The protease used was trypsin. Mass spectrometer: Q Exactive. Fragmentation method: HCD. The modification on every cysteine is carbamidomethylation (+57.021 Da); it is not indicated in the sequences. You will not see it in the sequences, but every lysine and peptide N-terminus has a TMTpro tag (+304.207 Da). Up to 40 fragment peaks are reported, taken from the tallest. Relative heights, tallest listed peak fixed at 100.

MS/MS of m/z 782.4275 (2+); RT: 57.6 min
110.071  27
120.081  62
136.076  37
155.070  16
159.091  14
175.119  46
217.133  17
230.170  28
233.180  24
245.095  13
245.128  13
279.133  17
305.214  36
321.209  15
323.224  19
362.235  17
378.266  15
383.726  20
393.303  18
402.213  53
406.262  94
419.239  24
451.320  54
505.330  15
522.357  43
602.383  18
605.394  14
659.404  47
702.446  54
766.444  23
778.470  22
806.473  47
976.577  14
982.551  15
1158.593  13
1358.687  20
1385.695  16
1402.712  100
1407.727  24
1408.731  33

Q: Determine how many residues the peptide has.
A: The peptide has 11 residues.

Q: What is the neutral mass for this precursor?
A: The m/z less the proton mass (1.00728), all multiplied by 2, is 1562.840 Da.

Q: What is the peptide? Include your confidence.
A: TVTATFGYPFR (confident, 99%)

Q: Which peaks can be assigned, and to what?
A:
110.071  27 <unknown>
120.081  62 <imm F>
136.076  37 <imm Y>
155.070  16 <unknown>
159.091  14 <unknown>
175.119  46 <y1>
217.133  17 <unknown>
230.170  28 <unknown>
233.180  24 <unknown>
245.095  13 <unknown>
245.128  13 <unknown>
279.133  17 <unknown>
305.214  36 <cleaved tag>
321.209  15 <unknown>
323.224  19 <unknown>
362.235  17 <unknown>
378.266  15 <a1>
383.726  20 <unknown>
393.303  18 <unknown>
402.213  53 <y3-NH3>
406.262  94 <b1>
419.239  24 <y3>
451.320  54 <unknown>
505.330  15 <b2>
522.357  43 <unknown>
602.383  18 <unknown>
605.394  14 <unknown>
659.404  47 <b4-H2O>
702.446  54 <unknown>
766.444  23 <unknown>
778.470  22 <unknown>
806.473  47 <unknown>
976.577  14 <unknown>
982.551  15 <b7>
1158.593  13 <y10>
1358.687  20 <unknown>
1385.695  16 <unknown>
1402.712  100 <unknown>
1407.727  24 <unknown>
1408.731  33 <unknown>

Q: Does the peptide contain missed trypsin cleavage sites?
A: None present.